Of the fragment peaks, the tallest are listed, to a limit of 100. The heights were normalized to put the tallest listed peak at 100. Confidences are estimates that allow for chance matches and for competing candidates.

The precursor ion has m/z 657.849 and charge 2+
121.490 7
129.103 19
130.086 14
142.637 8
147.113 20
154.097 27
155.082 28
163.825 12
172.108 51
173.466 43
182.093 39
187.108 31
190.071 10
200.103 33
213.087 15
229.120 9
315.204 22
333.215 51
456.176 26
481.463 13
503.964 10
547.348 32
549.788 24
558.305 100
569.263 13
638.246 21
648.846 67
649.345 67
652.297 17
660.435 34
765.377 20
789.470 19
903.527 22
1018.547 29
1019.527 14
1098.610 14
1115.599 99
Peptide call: QAPDNEITIK[Carboxymethyl]K, 75%; alternatively something unlisted, 25%
Measured neutral mass: 1313.683 Da
Identified fragments:
y1-H2O 129.103
y1-NH3 130.086
y1 147.113
a2 172.108
b2-H2O 182.093
b2 200.103
PD internal 213.087
y2-H2O 315.204
y2 333.215
PDNE internal 456.176
y4 547.348
y9-NH3++ 549.788
y9++ 558.305
PDNEI internal 569.263
b6-NH3 638.246
precursor-H2O++ 648.846
precursor-NH3++ 649.345
y5 660.435
y6 789.470
y7 903.527
y8 1018.547
y9 1115.599

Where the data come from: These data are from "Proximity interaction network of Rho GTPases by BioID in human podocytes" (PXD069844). Material from Homo sapiens was analysed. Sample conditions: material: immortalized podocytes, streptavidin pulldown; treatment: BioID bait Rac1; genotype: nucleotide-free mutant. Digestion enzyme: trypsin. The measurements were made on Orbitrap Fusion.